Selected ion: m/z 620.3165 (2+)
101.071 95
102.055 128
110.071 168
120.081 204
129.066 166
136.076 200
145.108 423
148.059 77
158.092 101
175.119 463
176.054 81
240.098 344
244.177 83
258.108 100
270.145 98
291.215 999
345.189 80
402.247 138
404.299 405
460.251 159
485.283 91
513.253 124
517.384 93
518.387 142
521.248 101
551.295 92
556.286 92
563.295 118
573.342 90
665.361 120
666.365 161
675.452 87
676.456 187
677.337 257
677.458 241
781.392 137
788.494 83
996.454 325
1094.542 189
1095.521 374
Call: [iTRAQ4plex]-VGFDSTQWR
Probability correct: 90%
Formula: C53[13C]3H82N15[15N]O16; Calculated mass: 1238.6166 Da; Error: +1.5 ppm; Intensity explained: 27%; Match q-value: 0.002; Organism: Mus musculus; Order taken from the database: G2-D4, S5-W8
Peaks accounted for:
101.071 95 Imm-Q
102.055 128 n/a
110.071 168 n/a
120.081 204 Imm-F
129.066 166 n/a
136.076 200 n/a
145.108 423 whole tag
148.059 77 n/a
158.092 101 y1-NH3+
175.119 463 y1+
176.054 81 n/a
240.098 344 n/a
244.177 83 b1+
258.108 100 n/a
270.145 98 n/a
291.215 999 n/a
345.189 80 n/a
402.247 138 n/a
404.299 405 n/a
460.251 159 n/a
485.283 91 n/a
513.253 124 n/a
517.384 93 n/a
518.387 142 n/a
521.248 101 n/a
551.295 92 n/a
556.286 92 n/a
563.295 118 b4+
573.342 90 n/a
665.361 120 n/a
666.365 161 n/a
675.452 87 n/a
676.456 187 n/a
677.337 257 y5+
677.458 241 n/a
781.392 137 n/a
788.494 83 n/a
996.454 325 y8+
1094.542 189 n/a
1095.521 374 n/a

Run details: Taxon: Mus musculus. The sample: material: sperm; itraq mix: Cmtm4 knockout and wild type. The proteins had been digested by trypsin. Which instrument? Q Exactive.